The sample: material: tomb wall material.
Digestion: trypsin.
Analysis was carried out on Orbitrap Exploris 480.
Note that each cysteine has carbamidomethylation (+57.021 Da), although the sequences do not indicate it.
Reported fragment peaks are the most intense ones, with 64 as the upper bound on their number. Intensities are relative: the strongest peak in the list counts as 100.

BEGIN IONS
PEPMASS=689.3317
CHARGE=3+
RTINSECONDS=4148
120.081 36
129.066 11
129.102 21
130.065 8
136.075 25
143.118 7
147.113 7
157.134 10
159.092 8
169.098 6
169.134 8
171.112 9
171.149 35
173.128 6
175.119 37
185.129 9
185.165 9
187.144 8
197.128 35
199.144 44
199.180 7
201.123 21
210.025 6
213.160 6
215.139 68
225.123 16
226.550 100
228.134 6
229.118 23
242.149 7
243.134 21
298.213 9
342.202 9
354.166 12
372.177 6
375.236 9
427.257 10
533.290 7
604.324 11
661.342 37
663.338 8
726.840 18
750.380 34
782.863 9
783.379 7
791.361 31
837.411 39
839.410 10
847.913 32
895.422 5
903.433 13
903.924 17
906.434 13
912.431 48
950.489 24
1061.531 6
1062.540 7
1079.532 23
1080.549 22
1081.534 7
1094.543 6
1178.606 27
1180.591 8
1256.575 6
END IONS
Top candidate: EIELENRFENMGAQMVR [very strong]
Modifications: none | Chemical formula: C86H140N26O29S2 | Monoisotopic mass: 2064.9721 Da | Mass error: +0.6 ppm | Share of listed intensity explained: 39% | Cleavages seen: 9 of 16 | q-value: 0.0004 | Observed mass: 2064.973 Da
Identified fragments: y1 at 175.12 | y4 at 533.29 | y5 at 604.32 | y6 at 661.34 | y8 at 906.43 | y12++ at 726.84 | y13++ at 791.36 | y14++ at 847.91 | y15++ at 912.43 | b2 at 243.13 | b3 at 372.18 | y13-NH3++ at 782.86 | y14-NH3++ at 839.41 | y15-H2O++ at 903.43 | y15-NH3++ at 903.92 | b2-H2O at 225.12 | b3-H2O at 354.17 | b10-H2O at 1256.58 | a2 at 215.14 | immonium F at 120.08